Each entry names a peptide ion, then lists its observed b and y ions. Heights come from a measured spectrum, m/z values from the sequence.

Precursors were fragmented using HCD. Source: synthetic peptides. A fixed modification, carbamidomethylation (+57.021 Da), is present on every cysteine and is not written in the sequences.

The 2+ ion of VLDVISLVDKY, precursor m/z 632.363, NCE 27
182.08 (9) = y1
213.16 (46) = b2
310.18 (8) = y2
328.19 (52) = b3
425.20 (14) = y3
427.26 (33) = b4
524.27 (12) = y4
540.34 (13) = b5
541.83 (1) = b10++
582.83 (3) = y10++
627.37 (9) = b6
637.36 (10) = y5
724.39 (51) = y6
740.46 (5) = b7
837.47 (53) = y7
839.52 (4) = b8
936.54 (19) = y8
954.55 (2) = b9
1051.57 (100) = y9
1082.65 (2) = b10
1164.65 (12) = y10

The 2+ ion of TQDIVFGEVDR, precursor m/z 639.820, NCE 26
175.12 (5) = y1
230.11 (57) = b2
290.15 (3) = y2
345.14 (64) = b3
389.21 (6) = y3
458.22 (34) = b4
518.26 (4) = y4
557.29 (15) = b5
575.28 (44) = y5
589.30 (3) = y10++
704.36 (4) = b6
722.35 (98) = y6
821.42 (91) = y7
934.50 (28) = y8
1049.53 (100) = y9

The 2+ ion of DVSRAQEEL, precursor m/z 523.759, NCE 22
132.10 (45) = y1
215.10 (56) = b2
261.14 (17) = y2
390.19 (11) = y3
393.69 (24) = b7++
416.71 (6) = y7++
458.21 (70) = b8++
529.27 (11) = b5
657.33 (54) = b6
745.38 (7) = y6
786.37 (80) = b7
832.42 (76) = y7
915.42 (100) = b8

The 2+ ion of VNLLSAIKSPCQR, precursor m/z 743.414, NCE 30
175.12 (14) = y1
214.12 (81) = b2
327.20 (82) = b3
440.29 (12) = b4
444.74 (3) = y7++
480.26 (4) = y8++
523.77 (21) = y9++
527.32 (6) = b5
560.26 (39) = y4
580.32 (30) = y10++
598.36 (21) = b6
636.86 (16) = y11++
647.29 (72) = y5
693.88 (15) = y12++
775.39 (77) = y6
888.47 (39) = y7
926.57 (9) = b9
959.51 (34) = y8
1046.54 (100) = y9
1159.63 (24) = y10
1272.71 (7) = y11

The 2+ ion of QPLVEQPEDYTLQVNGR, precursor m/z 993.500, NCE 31
175.12 (2) = y1
226.12 (4) = b2
232.14 (6) = y2
339.20 (13) = b3
346.18 (17) = y3
438.27 (4) = b4
445.25 (13) = y4
567.31 (8) = b5
573.31 (14) = y5
646.32 (9) = y11++
686.39 (9) = y6
695.37 (8) = b6
710.35 (2) = y12++
787.44 (11) = y7
929.47 (5) = y16++
950.51 (23) = y8
1065.53 (10) = y9
1194.57 (5) = y10
1291.63 (100) = y11
1419.69 (16) = y12
1548.73 (20) = y13
1647.80 (5) = y14
1760.88 (4) = y15

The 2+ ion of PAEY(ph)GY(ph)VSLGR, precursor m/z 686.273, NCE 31
169.10 (94) = b2
175.12 (74) = y1
232.14 (54) = y2
298.14 (46) = b3
345.22 (31) = y3
432.26 (74) = y4
531.32 (50) = y5
537.71 (6) = y8++
541.17 (36) = b4
602.23 (25) = y9++
637.75 (31) = y10++
774.35 (26) = y6
831.38 (100) = y7
841.22 (28) = b6
1074.41 (84) = y8
1203.45 (23) = y9
1274.49 (65) = y10

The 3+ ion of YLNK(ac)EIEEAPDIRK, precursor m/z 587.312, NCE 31
147.11 (2) = y1
208.65 (1) = y3++
277.15 (15) = b2
303.21 (5) = y2
314.69 (52) = y5++
350.21 (11) = y6++
391.20 (2) = b3
414.73 (1) = y7++
416.30 (67) = y3
479.25 (4) = y8++
531.32 (10) = y4
535.80 (6) = y9++
561.30 (12) = b4
600.32 (7) = y10++
628.38 (100) = y5
685.37 (15) = y11++
690.35 (32) = b5
699.41 (48) = y6
742.39 (45) = y12++
798.93 (12) = y13++
803.43 (15) = b6
932.47 (12) = b7
957.50 (31) = y8
1061.52 (6) = b8
1070.58 (18) = y9
1199.63 (13) = y10

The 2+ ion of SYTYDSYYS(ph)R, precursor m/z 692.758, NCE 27
175.12 (12) = y1
251.10 (100) = b2
342.12 (4) = y2
352.15 (53) = b3
505.18 (7) = y3
567.71 (8) = y8++
630.24 (4) = b5
668.24 (13) = y4
755.28 (42) = y5
870.30 (75) = y6
1033.37 (63) = y7
1134.41 (86) = y8

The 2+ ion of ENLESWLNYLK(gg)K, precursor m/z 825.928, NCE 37
147.11 (18) = y1
244.09 (85) = b2
357.18 (24) = b3
389.25 (100) = y2
502.33 (45) = y3
665.40 (35) = y4
779.44 (43) = y5
892.53 (36) = y6
1078.60 (18) = y7
1165.64 (34) = y8
1294.68 (20) = y9

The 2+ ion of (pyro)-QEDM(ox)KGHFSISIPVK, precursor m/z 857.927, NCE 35
147.11 (38) = y1
241.08 (3) = b2
246.18 (13) = y2
343.23 (100) = y3
356.11 (7) = b3
456.32 (7) = y4
503.14 (6) = b4
530.21 (4) = b9++
543.35 (5) = y5
606.86 (2) = y11++
630.27 (4) = b11++
680.38 (3) = y12++
688.26 (2) = b6
743.47 (5) = y7
825.32 (5) = b7
890.53 (5) = y8
972.39 (4) = b8
1027.59 (3) = y9
1059.42 (3) = b9
1084.61 (6) = y10
1172.50 (3) = b10
1259.54 (6) = b11
1372.62 (2) = b12

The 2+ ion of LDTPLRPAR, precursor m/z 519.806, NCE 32
175.12 (6) = y1
229.12 (5) = b2
343.21 (4) = y3
355.23 (5) = y6++
397.23 (6) = b7++
405.75 (100) = y7++
463.26 (2) = y8++
793.46 (2) = b7
864.49 (2) = b8

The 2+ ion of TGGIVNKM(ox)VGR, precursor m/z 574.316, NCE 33
159.08 (14) = b2
175.12 (17) = y1
216.10 (86) = b3
232.14 (19) = y2
329.18 (66) = b4
331.21 (13) = y3
360.69 (10) = y6++
410.23 (40) = y7++
428.25 (14) = b5
466.77 (11) = y8++
478.24 (25) = y4
495.28 (26) = y9++
523.79 (42) = y10++
606.34 (26) = y5
720.38 (92) = y6
819.45 (100) = y7
989.56 (9) = y9